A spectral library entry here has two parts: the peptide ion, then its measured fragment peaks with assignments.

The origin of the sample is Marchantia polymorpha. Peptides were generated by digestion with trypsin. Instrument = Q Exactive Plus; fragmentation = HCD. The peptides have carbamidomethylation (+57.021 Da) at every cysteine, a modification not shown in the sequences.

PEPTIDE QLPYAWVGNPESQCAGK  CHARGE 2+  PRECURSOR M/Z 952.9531
101.071 10 a1
105.066 11
129.102 22 y1-18
136.075 12 imm Y
147.113 10 y1
175.118 24
185.164 8
196.144 12
197.128 22
204.134 12 y2
214.154 46 a2
216.097 35 int SQ
224.139 19 b2-18
233.128 19 int PY-28
242.150 22 b2
254.149 9
261.123 19 int PY
272.160 10
275.171 9 y3
332.159 47 int PYA
339.201 9 b3
347.137 10
435.203 17 y4
457.243 8
485.237 19 b4-17
490.242 14
518.237 18 int PYAW
556.275 22 b5-17
573.305 8 b5
584.316 29
589.303 10
617.309 22 int PYAWV
650.291 18 y6
742.347 11 b6-17
788.370 8
832.378 45 y15^2
876.387 62 y8
883.372 12
897.473 10
943.433 11
943.942 33 precursor-18^2
990.425 17 y9
999.455 8
1000.453 13
1001.465 19
1046.435 8
1047.448 100 y10
1055.538 10
1146.519 50 y11
1161.460 14
1188.530 10
1199.569 9
1200.557 13
1256.035 9
1276.585 8
1289.522 28
1332.597 47 y12
1403.638 23 y13
1404.596 12
1406.603 9
1458.644 14
1518.677 8
1663.749 33 y15
1664.714 13
Chance of being right: 99%

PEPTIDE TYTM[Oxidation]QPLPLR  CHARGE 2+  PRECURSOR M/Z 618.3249
101.071 17 imm Q
102.055 6
104.053 7 imm M
104.071 7
110.071 8
120.081 21
129.066 6
129.102 21
130.086 6
136.075 31 imm Y
143.118 8
147.112 20
157.097 6
157.133 6
158.093 10 y1-17
167.081 6
173.128 8
175.119 44 y1
182.129 6
183.113 11
187.072 6
199.180 9
200.139 6
201.124 8
214.053 10
215.140 8
226.118 6 int QP
228.133 8
231.079 6 int TM[Oxidation]-18
237.123 83 a2
243.132 6
249.090 13 int TM[Oxidation]
259.367 6
265.118 14 b2
268.166 7
331.123 11
348.154 7 b3-18
349.152 8
366.165 10 b3
377.148 9 int TM[Oxidation]Q
385.255 40 y3
398.249 6
416.209 9
416.259 43
460.243 6
474.251 7
486.266 8 y8^2
497.283 18
498.340 8 y4
577.325 8
588.309 9
595.393 100 y5
601.296 8
608.731 6
609.315 12
623.257 6
706.429 12 y6-17
723.452 31 y6
806.483 7 y7-64
837.366 11
870.478 14
907.534 29 y8-64
971.534 33 y8
1066.127 6
Chance of being right: 99%

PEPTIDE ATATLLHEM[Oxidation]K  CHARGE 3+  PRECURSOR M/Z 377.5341
100.076 56
101.071 6
110.060 20
110.071 15 imm H
120.081 17
127.087 25
129.102 23 y1-18
130.086 8 y1-17
136.076 5
145.097 100 a2
147.112 11 y1
155.081 27 b2-18
161.092 9
173.092 64 b2
175.119 8
183.076 4
187.144 29 int TL-28
189.086 6
197.129 5 int TL-18
199.180 7
215.138 14 int TL
230.149 7 y2-64
233.165 6
251.150 7 int LH
256.127 7 int TAT-18
267.106 10 int HE
268.165 19 int ATL-18
274.138 5 int TAT
280.628 6 y4^2
286.176 5 int ATL
294.148 18 y2
337.170 7 y5^2
341.179 6
354.175 6
359.193 6 y3-64
364.235 4 int LLH
380.193 7 int LHE
393.713 9 y6^2
403.233 5
405.178 13 y3-18
412.240 9 y7-64^2
423.190 11 y3
444.235 23 y7^2
447.755 9 y8-64^2
449.228 4
453.245 15
470.748 7 y8-18^2
479.754 22 y8^2
489.274 4
493.227 4
496.250 21 y4-64
530.275 4 y9^2
542.238 4 y4-18
560.249 35 y4
566.330 15
594.326 5
609.336 24 y5-64
653.360 5
655.317 4 y5-18
673.332 31 y5
722.418 18 y6-64
786.415 15 y6
823.464 11 y7-64
887.470 14 y7
Chance of being right: 99%

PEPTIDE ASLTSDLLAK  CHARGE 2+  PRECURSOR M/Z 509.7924
101.071 8
102.055 13
113.071 12
115.087 11
120.081 28
129.102 42 y1-18
130.086 14 y1-17
131.081 44 a2
136.076 14
141.066 12 b2-18
143.118 38
147.112 39 y1
155.118 11
157.133 14
159.076 48 b2
171.113 22
171.149 19
173.128 43
175.119 17
185.128 9
187.108 9
187.144 11
197.128 9
199.144 10
201.123 25 y2-17
212.139 11
215.138 16
218.150 19 y2
219.116 11
226.154 15
228.134 13
240.134 50
244.165 18 a3
248.160 16
254.149 22 b3-18
258.144 14
284.196 21
302.170 9 int SLT
316.150 10 int SDL
331.233 12 y3
332.169 31
341.219 25
417.197 13 int LTSD
421.751 10 y8-18^2
444.317 11 y4
462.292 14
465.269 21 y9-18^2
530.280 12
559.342 10 y5
575.376 8
599.332 28
646.375 45 y6
662.406 68
663.321 24
670.367 13
677.381 12
734.360 11
747.423 100 y7
761.474 56
783.459 15
784.451 8
847.447 12
860.517 36
887.489 14
Chance of being right: 99%

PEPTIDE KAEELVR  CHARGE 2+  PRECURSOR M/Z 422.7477
100.076 1
101.108 6 a1
102.055 2 imm E
102.091 3
110.071 1
112.076 1
112.087 2 imm R-17
115.086 1
116.070 2
120.081 6
129.102 69
129.116 1
130.086 2
130.096 1
136.076 1
147.113 7
155.118 10
158.092 4 y1-17
173.092 2 int AE-28
175.119 25 y1
182.128 2 b2-18
183.113 8 b2-17
192.111 2
200.139 5 b2
201.086 2 int AE
201.123 1
226.117 1
231.113 8
237.134 2
249.123 9
257.160 3 y2-17
259.108 1
274.187 4 y2
277.118 2
285.142 3
311.171 2 b3-18
312.147 1
312.177 3
329.182 2 b3
330.128 4 int AEE
358.677 1
372.178 1 int EEL
383.215 8
387.271 10 y3
405.228 3
413.740 3 precursor-18^2
414.235 31 precursor-17^2
443.211 2 int AEEL
498.241 8
498.304 1 y4-18
516.313 16 y4
554.282 2 b5-17
569.278 10
571.305 1 b5
602.347 2
627.343 3 y5-18
645.356 48 y5
645.466 1
670.376 2 b6
698.381 2 y6-18
716.392 100 y6
726.377 6
Chance of being right: 99%

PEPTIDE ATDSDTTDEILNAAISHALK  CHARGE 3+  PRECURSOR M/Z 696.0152
100.076 46
110.060 17
127.086 24
129.102 7 y1-18
130.086 7 y1-17
145.097 100 a2
147.112 19 y1
155.081 37 b2-18
173.091 79 b2
175.071 8 int DS-28
189.086 11 int TD-28
203.066 15 int DS
217.081 29 int TD
228.133 9 int LN
245.076 8 int DE
260.197 9 y2
270.107 33 b3-18
288.118 10 b3
300.082 7 int DSD-18
304.112 9 int TDS
318.092 8 int DSD
331.233 14 y3
346.123 11 int TDE
375.147 9 b4
401.126 9
409.217 10 int AISH
419.136 12 int TDSD
447.173 8 int TTDE
468.290 16 y4
472.166 7 b5-18
484.165 8
490.175 8 b5
502.175 12
519.307 9 y10^2
520.184 7
555.323 47 y5
562.197 7
668.406 34 y6
697.886 7 y13^2
739.443 52 y7
746.247 9
748.407 14 y14^2
764.253 15
778.417 10
798.929 16 y15^2
810.480 42 y8
856.440 14 y16^2
877.338 8
891.484 9
899.958 22 y17^2
918.324 12 b9-18
924.523 84 y9
936.337 10 b9
948.474 7 y18-18^2
948.964 9 y18-17^2
957.473 31 y18^2
1020.576 7 y10-17
1031.410 9 b10-18
1037.607 69 y10
1049.417 8 b10
1150.692 23 y11
1279.733 9 y12
1394.749 15 y13
1495.806 8 y14
Chance of being right: 99%